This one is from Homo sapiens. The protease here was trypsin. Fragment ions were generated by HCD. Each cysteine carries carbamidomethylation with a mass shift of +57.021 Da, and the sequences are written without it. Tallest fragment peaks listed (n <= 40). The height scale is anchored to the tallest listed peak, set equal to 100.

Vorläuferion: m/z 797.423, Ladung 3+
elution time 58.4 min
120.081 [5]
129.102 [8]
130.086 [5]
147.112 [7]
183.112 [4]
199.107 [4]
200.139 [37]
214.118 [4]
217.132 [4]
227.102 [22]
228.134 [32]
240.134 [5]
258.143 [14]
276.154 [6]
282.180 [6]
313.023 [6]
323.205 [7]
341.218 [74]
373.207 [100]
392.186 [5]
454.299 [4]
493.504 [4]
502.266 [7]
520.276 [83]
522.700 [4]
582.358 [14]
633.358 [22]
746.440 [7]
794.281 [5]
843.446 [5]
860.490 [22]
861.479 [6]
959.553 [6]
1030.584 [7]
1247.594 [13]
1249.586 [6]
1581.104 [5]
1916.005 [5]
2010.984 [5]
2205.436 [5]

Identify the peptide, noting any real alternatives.
NLLLQYNSGEDLAVNIIFPEK (confident)

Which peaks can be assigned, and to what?
- 147.112: y1
- 276.154: y2
- 373.207: y3
- 520.276: y4
- 633.358: y5
- 746.440: y6
- 860.490: y7
- 959.553: y8
- 1030.584: y9
- 228.134: b2
- 341.218: b3
- 454.299: b4
- 582.358: b5
- 1247.594: b11
- 129.102: y1-H2O
- 130.086: y1-NH3
- 258.143: y2-H2O
- 502.266: y4-H2O
- 323.205: b3-H2O
- 200.139: a2
- 199.107: int PE-CO
- 214.118: int VN
- 227.102: int PE
- 120.081: imm(F)

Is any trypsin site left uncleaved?
None present.

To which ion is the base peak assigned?
The m/z 373.207 peak is y3, meaning the last 3 residues (PEK), charge 1+.